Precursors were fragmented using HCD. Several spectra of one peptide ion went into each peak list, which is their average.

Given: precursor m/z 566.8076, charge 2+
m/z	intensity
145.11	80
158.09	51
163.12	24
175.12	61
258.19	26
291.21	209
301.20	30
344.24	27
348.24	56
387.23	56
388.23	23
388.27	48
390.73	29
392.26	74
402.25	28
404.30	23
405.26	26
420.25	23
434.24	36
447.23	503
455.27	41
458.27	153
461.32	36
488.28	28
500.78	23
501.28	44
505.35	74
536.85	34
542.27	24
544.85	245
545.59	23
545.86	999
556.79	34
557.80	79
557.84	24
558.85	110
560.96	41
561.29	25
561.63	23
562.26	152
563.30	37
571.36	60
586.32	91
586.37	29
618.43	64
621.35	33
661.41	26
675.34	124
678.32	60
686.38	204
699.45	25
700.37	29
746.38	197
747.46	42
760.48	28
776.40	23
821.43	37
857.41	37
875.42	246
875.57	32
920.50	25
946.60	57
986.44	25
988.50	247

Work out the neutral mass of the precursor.
Applying (m/z − 1.00728) × 2 yields 1131.601 Da.

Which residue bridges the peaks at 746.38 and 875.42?
Between the peaks lies a gap of 129.04, matching glutamate (E), for which the residue mass is 129.04.

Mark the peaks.
175.12,y1 +R
447.23,y4 +ANS
562.26,y5 +D
675.34,y6 +L
746.38,y7 +A
875.42,y8 +E
258.19,b1 +(+144.10)-L
387.23,b2 +E
458.27,b3 +A
571.36,b4 +L
686.38,b5 +D
158.09,y1-NH3
857.41,y8-H2O
557.80,precursor-H2O(2+)
145.11,cleaved tag
388.23,b2 M+1

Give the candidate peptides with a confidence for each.
(+144.10)-LEALDANSR - confident

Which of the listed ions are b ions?
b1, b2, b3, b4 and b5.

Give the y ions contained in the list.
y1, y4, y5, y6, y7 and y8.

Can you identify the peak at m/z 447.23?
You are looking at y4 at m/z 447.23, which corresponds to the last 4 residues (ANSR), charge 1+.